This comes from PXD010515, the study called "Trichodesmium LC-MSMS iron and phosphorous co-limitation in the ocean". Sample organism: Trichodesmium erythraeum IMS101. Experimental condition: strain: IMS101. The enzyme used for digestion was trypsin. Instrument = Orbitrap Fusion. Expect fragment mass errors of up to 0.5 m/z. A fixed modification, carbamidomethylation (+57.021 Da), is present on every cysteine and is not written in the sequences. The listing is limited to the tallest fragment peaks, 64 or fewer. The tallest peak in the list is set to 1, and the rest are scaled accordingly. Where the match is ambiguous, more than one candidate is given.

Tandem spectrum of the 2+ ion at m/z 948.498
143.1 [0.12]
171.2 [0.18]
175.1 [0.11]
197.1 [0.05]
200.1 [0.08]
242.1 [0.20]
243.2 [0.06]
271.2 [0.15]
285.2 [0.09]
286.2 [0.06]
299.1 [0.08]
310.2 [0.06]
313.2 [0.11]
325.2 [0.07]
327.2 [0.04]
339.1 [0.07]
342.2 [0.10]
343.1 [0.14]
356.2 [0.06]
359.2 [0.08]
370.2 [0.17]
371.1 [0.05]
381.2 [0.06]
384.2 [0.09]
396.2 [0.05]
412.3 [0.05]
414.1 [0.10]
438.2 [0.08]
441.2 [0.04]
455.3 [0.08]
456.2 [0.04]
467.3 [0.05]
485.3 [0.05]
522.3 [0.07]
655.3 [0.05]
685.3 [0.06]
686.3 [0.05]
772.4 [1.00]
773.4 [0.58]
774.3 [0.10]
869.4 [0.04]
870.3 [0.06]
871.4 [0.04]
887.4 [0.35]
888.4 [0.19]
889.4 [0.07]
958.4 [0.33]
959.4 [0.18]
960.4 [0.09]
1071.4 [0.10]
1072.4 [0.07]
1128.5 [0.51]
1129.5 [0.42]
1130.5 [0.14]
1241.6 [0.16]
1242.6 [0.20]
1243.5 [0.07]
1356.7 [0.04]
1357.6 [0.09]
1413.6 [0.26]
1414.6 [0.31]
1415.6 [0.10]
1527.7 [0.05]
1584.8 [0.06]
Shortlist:
1. AVAAGIGDIGLAN[+0.9840]SYYLAR (prob. 95%)
Modified residues: deamidation on N13
Monoisotopic mass: 1894.9789 Da
Bonds covered: 14 of 18
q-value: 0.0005
Taxon: Trichodesmium erythraeum
Residues the ladder does not order: A1-V2, G7-D8, L17-A18
Identified fragments:
ion	m/z
a2	143.1
b2	171.2
y1	175.1
b3	242.1
a4	285.2
b4	313.2
a5 or y3-NH3	342.2
y3	359.2
b5	370.2
b5 isotope	371.1
a6	455.3
b8	655.3
y5	685.3
y6	772.4
y6 isotope	773.4
y7-H2O	869.4
y7-NH3	870.3
y7-NH3 isotope	871.4
y7	887.4
y7 isotope	888.4
y8	958.4
y8 isotope	959.4
y9	1071.4
y9 isotope	1072.4
y10	1128.5
y10 isotope	1129.5
y11	1241.6
b15-NH3	1357.6
y13	1413.6